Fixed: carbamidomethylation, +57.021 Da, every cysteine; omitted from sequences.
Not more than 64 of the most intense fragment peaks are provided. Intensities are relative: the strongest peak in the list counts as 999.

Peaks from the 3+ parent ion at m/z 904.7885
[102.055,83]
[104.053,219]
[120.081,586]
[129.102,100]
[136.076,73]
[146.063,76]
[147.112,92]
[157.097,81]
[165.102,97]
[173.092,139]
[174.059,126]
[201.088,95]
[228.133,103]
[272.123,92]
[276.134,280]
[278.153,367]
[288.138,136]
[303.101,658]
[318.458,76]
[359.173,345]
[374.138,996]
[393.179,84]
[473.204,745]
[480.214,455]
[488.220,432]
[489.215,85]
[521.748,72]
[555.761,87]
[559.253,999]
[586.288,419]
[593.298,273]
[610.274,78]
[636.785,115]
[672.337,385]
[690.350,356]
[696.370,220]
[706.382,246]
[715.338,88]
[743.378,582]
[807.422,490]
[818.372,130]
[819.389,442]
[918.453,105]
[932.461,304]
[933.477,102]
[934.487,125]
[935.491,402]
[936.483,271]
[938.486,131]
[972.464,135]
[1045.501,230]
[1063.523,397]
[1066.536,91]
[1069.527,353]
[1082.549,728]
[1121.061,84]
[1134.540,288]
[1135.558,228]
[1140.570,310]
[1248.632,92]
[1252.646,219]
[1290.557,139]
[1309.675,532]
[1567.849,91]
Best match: (+42.01)-MEAVIEKECSALGGLFQTIISDMK
Confidence: 0.90
Lower-ranked matches: none close
Formula: C117H194N28O39S3
Calculated mass: 2711.3220 Da
Mass error: +8.0 ppm
Bonds covered: 20 of 23
From protein: Protein MTSS 1 (MTSS1, O43312)
Protein positions: 1-24
Precursor neutral mass: 2711.344 Da
Matched peaks:
147.11 y(1)
278.15 y(2)
393.18 y(3)
480.21 y(4)
593.30 y(5)
706.38 y(6)
807.42 y(7)
935.49 y(8)
1082.55 y(9)
1252.65 y(11)
1309.68 y(12)
174.06 b(1)
303.10 b(2)
374.14 b(3)
473.20 b(4)
586.29 b(5)
715.34 b(6)
972.46 b(8)
610.27 b(10)^2
1290.56 b(11)
129.10 y(1)-H2O
918.45 y(8)-NH3
636.79 b(11)-H2O^2
146.06 a(1)
173.09 internal EA-CO
201.09 internal EA
228.13 internal LGG
276.13 internal FQ
102.06 Imm-E
104.05 Imm-M
120.08 Imm-F

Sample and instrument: Taxon: Homo sapiens. Recorded for this sample: extract: whole proteome; method: triplex SILAC (light/medium/heavy), basic reversed-phase fractionation, Q Exactive; silac mix: light DMSO, medium lenalidomide 1 uM, heavy lenalidomide 10 uM; fraction: 02. The sample was digested using trypsin. Fragmentation was carried out by HCD.